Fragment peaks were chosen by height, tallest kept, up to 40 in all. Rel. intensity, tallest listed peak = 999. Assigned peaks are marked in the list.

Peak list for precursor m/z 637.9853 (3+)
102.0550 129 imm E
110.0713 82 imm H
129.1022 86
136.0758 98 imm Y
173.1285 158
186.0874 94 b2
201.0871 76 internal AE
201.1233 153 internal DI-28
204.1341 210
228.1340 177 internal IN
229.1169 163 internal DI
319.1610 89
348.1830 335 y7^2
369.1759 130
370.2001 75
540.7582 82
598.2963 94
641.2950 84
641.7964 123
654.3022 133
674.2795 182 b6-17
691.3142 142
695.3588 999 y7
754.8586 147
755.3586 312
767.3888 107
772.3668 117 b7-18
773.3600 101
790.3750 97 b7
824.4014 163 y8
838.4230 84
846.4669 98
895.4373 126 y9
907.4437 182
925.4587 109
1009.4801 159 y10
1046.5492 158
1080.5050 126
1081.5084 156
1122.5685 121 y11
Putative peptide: QGDINYVLNAEPGSHAAR
Est. probability: 90%
Mods: none; Molecular formula: C81H126N26O28; Precursor mass error: +5.5 ppm; Explained intensity: 52%; Bond coverage: 6 of 17; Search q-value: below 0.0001; Precursor neutral mass: 1910.934 Da
Probably mixed in: LVHGSC(cam)LASIGAVSNPDHANINDGK (4+), giving 204.1341 -> y2, 319.1610 -> y3, 654.3022 -> b6, 767.3888 -> b7, 838.4230 -> b8, 925.4587 -> b9, 1080.5050 -> y10

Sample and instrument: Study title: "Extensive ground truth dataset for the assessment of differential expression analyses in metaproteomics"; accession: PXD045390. The digestion used trypsin. Precursors were fragmented using HCD; instrument: Orbitrap Exploris 480.